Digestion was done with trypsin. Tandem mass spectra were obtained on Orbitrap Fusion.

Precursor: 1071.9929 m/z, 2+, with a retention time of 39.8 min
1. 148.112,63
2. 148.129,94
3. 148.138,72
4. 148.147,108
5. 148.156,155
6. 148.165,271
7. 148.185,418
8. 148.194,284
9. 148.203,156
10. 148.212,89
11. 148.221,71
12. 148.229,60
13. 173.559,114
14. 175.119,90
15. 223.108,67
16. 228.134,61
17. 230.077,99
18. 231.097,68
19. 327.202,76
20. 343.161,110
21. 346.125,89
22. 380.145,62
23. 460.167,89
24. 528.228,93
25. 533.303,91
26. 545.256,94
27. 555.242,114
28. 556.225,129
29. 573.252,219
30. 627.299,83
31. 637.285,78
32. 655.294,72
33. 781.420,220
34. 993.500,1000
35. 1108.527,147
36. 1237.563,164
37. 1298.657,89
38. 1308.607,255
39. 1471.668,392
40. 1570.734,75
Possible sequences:
- TEDNLVYAEDPDTFGTLSR: 99%
Modifications: none
Chemical formula: C92H139N23O36
Error: -1.9 ppm
Intensity explained: 60%
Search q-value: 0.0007
Precursor neutral mass: 2141.971 Da
Fragment matches: y1 at 175.119; y5 at 533.303; y7 at 781.420; y9 at 993.500; y10 at 1108.527; y11 at 1237.563; y12 at 1308.607; y13 at 1471.668; y14 at 1570.734; b2 at 231.097; b3 at 346.125; b4 at 460.167; b5 at 573.252; b5-H2O at 555.242; b5-NH3 at 556.225; b6-NH3 at 655.294; a5 at 545.256; int(NL) at 228.134; int(DN) at 230.077; int(NLV) at 327.202; int(DNL) at 343.161